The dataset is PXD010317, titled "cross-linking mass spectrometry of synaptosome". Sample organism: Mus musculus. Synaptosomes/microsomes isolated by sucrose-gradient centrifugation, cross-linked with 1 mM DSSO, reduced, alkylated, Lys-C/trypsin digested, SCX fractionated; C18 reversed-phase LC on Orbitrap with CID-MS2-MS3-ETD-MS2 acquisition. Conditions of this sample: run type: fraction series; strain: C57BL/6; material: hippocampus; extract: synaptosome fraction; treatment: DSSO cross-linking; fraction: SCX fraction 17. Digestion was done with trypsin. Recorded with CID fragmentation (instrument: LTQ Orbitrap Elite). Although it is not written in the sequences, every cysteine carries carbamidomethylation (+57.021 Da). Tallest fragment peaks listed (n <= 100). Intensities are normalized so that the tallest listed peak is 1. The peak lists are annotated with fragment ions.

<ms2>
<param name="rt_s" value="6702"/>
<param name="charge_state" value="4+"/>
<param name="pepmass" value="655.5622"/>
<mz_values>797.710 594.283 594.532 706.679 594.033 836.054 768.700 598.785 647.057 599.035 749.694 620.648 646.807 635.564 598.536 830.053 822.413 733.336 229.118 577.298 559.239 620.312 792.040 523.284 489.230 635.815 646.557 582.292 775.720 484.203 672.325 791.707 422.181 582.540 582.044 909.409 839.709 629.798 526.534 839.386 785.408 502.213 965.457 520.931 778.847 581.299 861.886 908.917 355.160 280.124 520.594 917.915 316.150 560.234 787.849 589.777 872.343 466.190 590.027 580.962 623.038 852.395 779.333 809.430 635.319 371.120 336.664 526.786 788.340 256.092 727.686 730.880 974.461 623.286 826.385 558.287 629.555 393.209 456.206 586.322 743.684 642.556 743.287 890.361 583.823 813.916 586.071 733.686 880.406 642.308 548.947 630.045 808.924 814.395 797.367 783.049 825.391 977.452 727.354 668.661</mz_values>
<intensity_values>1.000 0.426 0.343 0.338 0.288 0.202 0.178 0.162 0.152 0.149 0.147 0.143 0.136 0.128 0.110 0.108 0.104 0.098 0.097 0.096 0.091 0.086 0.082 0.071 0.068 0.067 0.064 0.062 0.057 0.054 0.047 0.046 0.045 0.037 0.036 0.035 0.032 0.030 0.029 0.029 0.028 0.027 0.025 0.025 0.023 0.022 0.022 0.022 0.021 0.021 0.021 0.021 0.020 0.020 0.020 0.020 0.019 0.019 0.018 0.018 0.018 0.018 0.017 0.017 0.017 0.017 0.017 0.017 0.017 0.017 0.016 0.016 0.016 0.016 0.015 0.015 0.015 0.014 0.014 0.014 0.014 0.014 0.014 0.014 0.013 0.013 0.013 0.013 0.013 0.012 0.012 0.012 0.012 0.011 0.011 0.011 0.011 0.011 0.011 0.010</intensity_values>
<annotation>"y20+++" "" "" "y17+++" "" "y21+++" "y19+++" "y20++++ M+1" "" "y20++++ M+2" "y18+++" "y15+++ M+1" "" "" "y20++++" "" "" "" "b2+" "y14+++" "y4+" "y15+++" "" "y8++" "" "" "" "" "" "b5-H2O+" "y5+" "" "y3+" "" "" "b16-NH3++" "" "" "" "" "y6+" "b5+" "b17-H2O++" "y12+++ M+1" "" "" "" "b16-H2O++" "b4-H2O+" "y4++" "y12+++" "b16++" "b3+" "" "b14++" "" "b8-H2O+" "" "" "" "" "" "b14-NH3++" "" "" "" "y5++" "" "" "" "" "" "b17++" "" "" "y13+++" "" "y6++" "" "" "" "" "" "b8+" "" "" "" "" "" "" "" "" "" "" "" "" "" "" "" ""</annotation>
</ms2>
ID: LDSGECVEGLRENDFLLIHSCR - 99%
Modifications: only the fixed ones | Elemental formula: C109H175N33O38S2 | Calculated monoisotopic mass: 2618.2217 Da | Explained intensity: 53% | Observed mass: 2618.220 Da